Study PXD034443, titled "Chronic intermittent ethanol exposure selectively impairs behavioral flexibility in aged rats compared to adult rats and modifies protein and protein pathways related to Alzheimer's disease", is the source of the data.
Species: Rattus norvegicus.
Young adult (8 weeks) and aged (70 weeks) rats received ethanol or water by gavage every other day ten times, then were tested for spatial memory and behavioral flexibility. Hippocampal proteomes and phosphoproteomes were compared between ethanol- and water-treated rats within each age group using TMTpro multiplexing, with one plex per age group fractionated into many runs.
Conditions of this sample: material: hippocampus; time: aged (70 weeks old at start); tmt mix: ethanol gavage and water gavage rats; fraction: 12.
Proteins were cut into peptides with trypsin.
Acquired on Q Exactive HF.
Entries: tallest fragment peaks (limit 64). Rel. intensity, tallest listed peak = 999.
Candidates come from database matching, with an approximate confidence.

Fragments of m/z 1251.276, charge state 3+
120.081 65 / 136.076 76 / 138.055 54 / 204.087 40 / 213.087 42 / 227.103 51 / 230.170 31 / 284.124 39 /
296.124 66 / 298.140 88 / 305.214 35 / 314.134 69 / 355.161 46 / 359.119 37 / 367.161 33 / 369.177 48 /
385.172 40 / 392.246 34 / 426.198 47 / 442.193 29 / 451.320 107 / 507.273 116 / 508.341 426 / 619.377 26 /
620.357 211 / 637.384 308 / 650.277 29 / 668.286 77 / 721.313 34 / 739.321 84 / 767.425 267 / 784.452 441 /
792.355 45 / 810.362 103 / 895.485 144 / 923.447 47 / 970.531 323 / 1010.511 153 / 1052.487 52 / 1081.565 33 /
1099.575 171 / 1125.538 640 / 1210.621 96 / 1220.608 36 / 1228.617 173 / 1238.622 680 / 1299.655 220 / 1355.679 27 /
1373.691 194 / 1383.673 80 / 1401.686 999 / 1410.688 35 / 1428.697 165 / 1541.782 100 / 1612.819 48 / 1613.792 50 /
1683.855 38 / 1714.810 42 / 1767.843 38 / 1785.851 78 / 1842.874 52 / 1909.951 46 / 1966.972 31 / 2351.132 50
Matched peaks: [(451.320, "y1"), (508.341, "y2"), (637.384, "y3"), (784.452, "y4"), (970.531, "y5"), (1099.575, "y6"), (1228.617, "y7"), (1299.655, "y8"), (1428.697, "y9"), (1541.782, "y10"), (1612.819, "y11"), (1683.855, "y12"), (1909.951, "y14"), (1966.972, "y15"), (2351.132, "y19"), (392.246, "b1"), (507.273, "b2"), (620.357, "b3"), (767.425, "b4"), (895.485, "b5"), (1010.511, "b6"), (1125.538, "b7"), (1238.622, "b8"), (1401.686, "b9"), (1714.810, "b12"), (1785.851, "b13"), (1842.874, "b14"), (619.377, "y3-H2O"), (1081.565, "y6-H2O"), (1410.688, "y9-H2O"), (1220.608, "b8-H2O"), (1383.673, "b9-H2O"), (1767.843, "b13-H2O"), (1210.621, "a8"), (1373.691, "a9"), (213.087, "internal PD"), (227.103, "internal PE"), (284.124, "internal GPE"), (296.124, "internal PDT-H2O"), (298.140, "internal PEA"), (314.134, "internal PDT"), (355.161, "internal AGPE"), (359.119, "internal QDD"), (369.177, "internal PEAA"), (385.172, "internal PDTA"), (442.193, "internal PDTAG"), (120.081, "F immonium"), (136.076, "Y immonium"), (305.214, "intact tag")]
Interpretation: (tmtpro)-SDLFQDDLYPDTAGPEAALEAEEWFEGK(tmtpro) (0.99)
PTMs: a TMTpro tag on the N-terminus and a TMTpro tag on K28
Formula: C157[13C]14H249N33[15N]4O57
Monoisotopic mass: 3750.8074 Da
Backbone bonds with an ion: 24 of 27
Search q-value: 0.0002
Protein match: Coronin (Coro1c, A6J220)
Protein positions: 354-381
Precursor neutral mass: 3750.806 Da